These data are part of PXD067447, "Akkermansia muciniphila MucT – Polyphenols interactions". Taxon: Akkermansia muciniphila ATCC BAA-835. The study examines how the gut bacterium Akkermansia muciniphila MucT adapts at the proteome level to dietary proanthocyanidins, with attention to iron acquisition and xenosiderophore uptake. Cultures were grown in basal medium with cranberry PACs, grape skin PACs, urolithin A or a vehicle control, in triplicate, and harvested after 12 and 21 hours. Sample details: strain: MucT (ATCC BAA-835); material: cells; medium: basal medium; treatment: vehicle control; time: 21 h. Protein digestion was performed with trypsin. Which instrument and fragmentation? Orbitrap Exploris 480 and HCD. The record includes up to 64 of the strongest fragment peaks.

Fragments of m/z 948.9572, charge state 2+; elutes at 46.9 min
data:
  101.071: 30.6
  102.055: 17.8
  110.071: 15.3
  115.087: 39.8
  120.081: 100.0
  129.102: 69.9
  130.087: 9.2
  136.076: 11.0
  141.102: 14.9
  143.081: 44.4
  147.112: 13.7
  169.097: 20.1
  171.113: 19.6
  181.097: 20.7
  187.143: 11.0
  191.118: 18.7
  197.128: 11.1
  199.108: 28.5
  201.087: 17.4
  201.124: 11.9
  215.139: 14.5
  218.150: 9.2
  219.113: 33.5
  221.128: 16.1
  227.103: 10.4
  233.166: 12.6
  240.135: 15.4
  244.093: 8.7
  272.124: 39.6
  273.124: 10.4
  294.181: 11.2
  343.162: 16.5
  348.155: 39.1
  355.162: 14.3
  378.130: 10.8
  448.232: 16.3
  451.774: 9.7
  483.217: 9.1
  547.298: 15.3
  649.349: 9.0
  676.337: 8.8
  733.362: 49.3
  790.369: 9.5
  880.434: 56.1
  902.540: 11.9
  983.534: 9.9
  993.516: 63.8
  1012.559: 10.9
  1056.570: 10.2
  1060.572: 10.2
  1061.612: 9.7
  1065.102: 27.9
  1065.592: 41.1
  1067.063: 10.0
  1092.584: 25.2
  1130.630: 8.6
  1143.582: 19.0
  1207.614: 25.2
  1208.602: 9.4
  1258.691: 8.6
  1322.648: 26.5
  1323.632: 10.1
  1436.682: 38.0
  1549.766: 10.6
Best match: FAELNDDVLFGEVWSR
P(correct): 0.99
Molecular formula: C87H125N21O27 | Theoretical neutral mass: 1895.9054 Da | Precursor mass error: -2.9 ppm | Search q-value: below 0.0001 | Species: Akkermansia muciniphila | Precursor neutral mass: 1895.900 Da | Order not fixed by the main ion series: F1-A2, W14-R16
Marked peaks:
- 448.23: y3
- 547.30: y4
- 676.34: y5
- 733.36: y6
- 880.43: y7
- 993.52: y8
- 1092.58: y9
- 1207.61: y10
- 1322.65: y11
- 1436.68: y12
- 1549.77: y13
- 219.11: b2
- 348.16: b3
- 191.12: a2
- 343.16: internal-LND
- 102.06: imm(E)
- 120.08: imm(F)